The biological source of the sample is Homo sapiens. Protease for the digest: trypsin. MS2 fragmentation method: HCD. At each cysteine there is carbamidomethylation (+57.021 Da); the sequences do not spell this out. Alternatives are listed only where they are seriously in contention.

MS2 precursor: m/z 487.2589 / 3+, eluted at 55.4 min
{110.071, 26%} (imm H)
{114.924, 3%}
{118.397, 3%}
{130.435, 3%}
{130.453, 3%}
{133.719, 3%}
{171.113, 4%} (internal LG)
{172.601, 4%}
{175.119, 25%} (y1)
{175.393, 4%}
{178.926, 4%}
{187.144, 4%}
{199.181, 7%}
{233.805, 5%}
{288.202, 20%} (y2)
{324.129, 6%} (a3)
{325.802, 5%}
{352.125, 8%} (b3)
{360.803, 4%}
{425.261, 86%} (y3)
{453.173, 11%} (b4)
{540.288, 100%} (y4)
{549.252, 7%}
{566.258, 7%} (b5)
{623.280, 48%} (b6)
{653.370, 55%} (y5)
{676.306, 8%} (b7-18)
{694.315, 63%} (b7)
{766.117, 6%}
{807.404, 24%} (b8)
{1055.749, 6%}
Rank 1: [Acetyl]-GDHTLGALLDHLR
Est. probability: 0.99
Other candidates: -
Mods: acetylation on the N-terminus; Chemical formula: C63H102N20O20; Share of listed intensity explained: 87%; Source protein: Transferrin receptor protein 2 (TFR2, Q9UP52); Residues: 737-749; Species: Homo sapiens